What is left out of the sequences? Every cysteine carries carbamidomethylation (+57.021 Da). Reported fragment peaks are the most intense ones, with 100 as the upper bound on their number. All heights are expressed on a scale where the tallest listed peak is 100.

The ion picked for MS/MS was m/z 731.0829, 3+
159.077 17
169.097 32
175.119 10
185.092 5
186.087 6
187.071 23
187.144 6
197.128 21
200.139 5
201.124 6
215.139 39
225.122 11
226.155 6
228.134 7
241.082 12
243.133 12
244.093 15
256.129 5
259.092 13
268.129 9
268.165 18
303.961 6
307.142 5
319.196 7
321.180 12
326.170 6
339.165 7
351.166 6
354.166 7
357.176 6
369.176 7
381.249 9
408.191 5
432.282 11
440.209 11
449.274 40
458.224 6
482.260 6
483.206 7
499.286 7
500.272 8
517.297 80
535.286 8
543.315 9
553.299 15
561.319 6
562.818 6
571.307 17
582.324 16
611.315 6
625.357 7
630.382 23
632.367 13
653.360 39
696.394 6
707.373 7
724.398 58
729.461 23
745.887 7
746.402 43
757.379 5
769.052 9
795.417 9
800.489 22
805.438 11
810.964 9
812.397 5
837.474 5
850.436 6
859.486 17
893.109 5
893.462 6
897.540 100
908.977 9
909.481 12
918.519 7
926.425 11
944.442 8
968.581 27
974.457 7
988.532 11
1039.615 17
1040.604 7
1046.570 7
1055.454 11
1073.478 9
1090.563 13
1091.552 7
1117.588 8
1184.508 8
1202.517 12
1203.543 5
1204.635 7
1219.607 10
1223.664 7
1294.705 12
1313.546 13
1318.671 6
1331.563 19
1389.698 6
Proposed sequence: APSTTIPKENLAAPAVLPVSSK (confidence 0.99)
Mods: none; Calculated monoisotopic mass: 2190.2260 Da; Precursor error: +0.4 ppm; Explained intensity: 43%; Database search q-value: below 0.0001; Source protein: Nascent polypeptide-associated complex subunit alpha, muscle-specific form (Naca, P70670); Species: Mus musculus; Precursor neutral mass: 2190.227 Da; Order not fixed by the main ion series: A1-P2, P7-L11, A15-V16, P18-V19, S20-K22
Labelled peaks: 169.097 (b2) | 228.134 (a3) | 256.129 (b3) | 268.165 (int. PAV) | 321.180 (y3) | 339.165 (b4-H2O) | 357.176 (b4) | 381.249 (int. PAVL) | 440.209 (b5-H2O) | 449.274 (y9++) | 458.224 (b5) | 499.286 (y5-H2O) | 500.272 (y5-NH3) | 517.297 (y5) | 543.315 (a6) | 553.299 (b6-H2O) | 571.307 (b6) | 582.324 (int. PKENL) | 625.357 (y13-NH3++) | 630.382 (y6) | 653.360 (int. PKENLA) | 800.489 (y8) | 810.964 (y16++) | 897.540 (y9) | 968.581 (y10) | 1039.615 (y11) | 1223.664 (b12) | 1294.705 (b13)
Apparently also in the isolation window: ELTERAEDEEEINAELTAK [z=3] - 243.133 (b2) | 319.196 (y3) | 432.282 (y4) | 746.402 (y7) | 859.486 (y8) | 988.532 (y9) | 1073.478 (b9) | 1202.517 (b10) | 1331.563 (b11)

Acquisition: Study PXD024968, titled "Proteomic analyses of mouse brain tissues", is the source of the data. The sample was prepared from Mus musculus. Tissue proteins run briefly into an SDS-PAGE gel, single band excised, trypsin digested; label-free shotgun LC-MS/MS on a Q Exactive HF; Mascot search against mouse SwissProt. Enzyme: trypsin. Spectra were acquired by HCD fragmentation; the instrument was Q Exactive HF.